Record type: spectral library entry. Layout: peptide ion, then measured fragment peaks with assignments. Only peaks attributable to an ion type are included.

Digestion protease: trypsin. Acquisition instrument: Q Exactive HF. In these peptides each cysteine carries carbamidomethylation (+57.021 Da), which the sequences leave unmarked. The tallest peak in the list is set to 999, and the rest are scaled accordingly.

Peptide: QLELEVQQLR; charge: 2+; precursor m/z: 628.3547
[101.071, 197] (a1)
[102.055, 227] (imm. E)
[214.155, 493] (a2)
[224.139, 219] (b2-H2O)
[225.123, 430] (b2-NH3)
[242.149, 292] (b2)
[353.180, 187] (b3-H2O)
[354.167, 443] (b3-NH3)
[371.193, 270] (b3)
[416.258, 194] (y3)
[544.316, 390] (y4)
[619.348, 999] (precursor-H2O++)
[643.390, 914] (y5)
[772.429, 762] (y6)
[885.509, 514] (y7)
[1014.554, 931] (y8)
Estimated probability: 0.99